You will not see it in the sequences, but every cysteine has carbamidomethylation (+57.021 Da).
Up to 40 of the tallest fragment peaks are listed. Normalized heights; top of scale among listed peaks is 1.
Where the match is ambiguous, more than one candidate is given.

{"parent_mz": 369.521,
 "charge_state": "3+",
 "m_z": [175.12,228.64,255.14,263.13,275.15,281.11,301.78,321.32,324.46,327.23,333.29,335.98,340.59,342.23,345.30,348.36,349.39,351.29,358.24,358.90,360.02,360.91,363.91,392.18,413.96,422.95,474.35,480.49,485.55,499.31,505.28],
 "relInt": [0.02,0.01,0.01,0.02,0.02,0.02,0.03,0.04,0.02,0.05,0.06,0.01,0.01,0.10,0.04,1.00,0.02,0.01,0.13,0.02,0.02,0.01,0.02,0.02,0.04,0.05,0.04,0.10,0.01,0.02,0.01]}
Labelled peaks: y3 +GLR = 345.30 | y4 +E = 474.35 | y5^2 +K = 301.78 | y6^2 +L = 358.24 | y7^2 +E = 422.95 | y8^2 +D = 480.49 | y3-H2O = 327.23
First choice: M[Oxidation]DELKEGLR
Confidence in the match: high, 99%
Formula: C45H79N13O17S
Theoretical neutral mass: 1105.5438 Da
From protein: Leucine-rich repeat flightless-interacting protein 2 (Lrrfip2, Q91WK0)
Residues: 201-209
Organism: Mus musculus
Measured neutral mass: 1105.541 Da

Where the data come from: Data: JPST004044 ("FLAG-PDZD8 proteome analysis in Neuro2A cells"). Material from Mus musculus was analysed. Enzymatic digestion was performed using trypsin. The measurements were made on LTQ Orbitrap. Fragment tolerance: 0.5 m/z.